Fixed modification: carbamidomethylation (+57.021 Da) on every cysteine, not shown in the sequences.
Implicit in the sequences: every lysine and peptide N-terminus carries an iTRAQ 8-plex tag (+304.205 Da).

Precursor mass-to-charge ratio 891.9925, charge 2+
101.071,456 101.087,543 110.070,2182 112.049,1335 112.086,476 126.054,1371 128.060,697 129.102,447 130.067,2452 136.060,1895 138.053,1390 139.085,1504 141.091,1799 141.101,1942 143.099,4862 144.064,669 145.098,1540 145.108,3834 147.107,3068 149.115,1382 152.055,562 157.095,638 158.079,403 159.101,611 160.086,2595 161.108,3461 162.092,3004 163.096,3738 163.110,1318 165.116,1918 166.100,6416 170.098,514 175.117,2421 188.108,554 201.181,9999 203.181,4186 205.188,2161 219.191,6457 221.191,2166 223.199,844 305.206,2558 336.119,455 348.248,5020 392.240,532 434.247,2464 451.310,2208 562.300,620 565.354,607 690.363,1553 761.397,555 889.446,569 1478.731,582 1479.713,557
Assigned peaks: 451.310 = y(1)+, 565.354 = y(2)+, 434.247 = b(1)+, 562.300 = b(2)+, 690.363 = b(3)+, 761.397 = b(4)+, 889.446 = b(5)+, 101.071 = immonium Q, 305.206 = tag ion
Putative peptide: EQQAQESINK, 90%
Modified residues: only the fixed ones; Molecular formula: C61[13C]14H127N21[15N]2O26; Theoretical neutral mass: 1781.9733 Da; Explained intensity: 11%; Bonds covered: 7 of 9; Measured neutral mass: 1781.970 Da

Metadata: The sample is from Drosophila melanogaster. Conditions of this sample: material: male reproductive system (testis, accessory gland, ejaculatory duct, ejaculatory bulb); extract: TiO2 phosphopeptide enrichment; mixed conditions: Wolbachia wMel-infected and uninfected males, 3 replicates each. The digestion used trypsin. Precursors were fragmented using HCD; instrument: Q Exactive HF.